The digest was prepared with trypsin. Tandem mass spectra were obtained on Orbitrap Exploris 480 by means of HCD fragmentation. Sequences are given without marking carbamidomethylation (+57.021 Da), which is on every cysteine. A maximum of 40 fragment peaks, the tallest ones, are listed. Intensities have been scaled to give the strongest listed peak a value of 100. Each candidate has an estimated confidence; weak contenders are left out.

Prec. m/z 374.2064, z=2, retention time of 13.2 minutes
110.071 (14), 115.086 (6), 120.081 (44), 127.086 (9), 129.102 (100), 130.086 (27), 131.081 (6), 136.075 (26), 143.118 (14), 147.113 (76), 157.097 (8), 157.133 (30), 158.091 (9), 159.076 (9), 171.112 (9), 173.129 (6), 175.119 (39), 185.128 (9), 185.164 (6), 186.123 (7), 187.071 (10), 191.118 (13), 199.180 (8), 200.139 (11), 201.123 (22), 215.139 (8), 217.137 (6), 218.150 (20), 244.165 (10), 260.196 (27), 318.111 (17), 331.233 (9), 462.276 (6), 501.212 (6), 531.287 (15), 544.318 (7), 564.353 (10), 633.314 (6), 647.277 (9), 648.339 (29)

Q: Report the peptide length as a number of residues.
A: Peptide length = 7 residues.

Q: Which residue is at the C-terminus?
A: K, lysine.

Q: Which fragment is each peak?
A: 129.102 a2 | 147.113 y1 | 157.133 int IA-CO | 648.339 y6 | 130.086 y1-NH3 | 201.123 y2-NH3 | 218.150 y2 | 318.111 int GEM | 200.139 y2-H2O | 187.071 int GE | 185.128 int IA | 159.076 int GE-CO | 331.233 y3 | 157.097 b2 | 462.276 y4

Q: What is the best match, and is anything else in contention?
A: VGEMIAK (99%)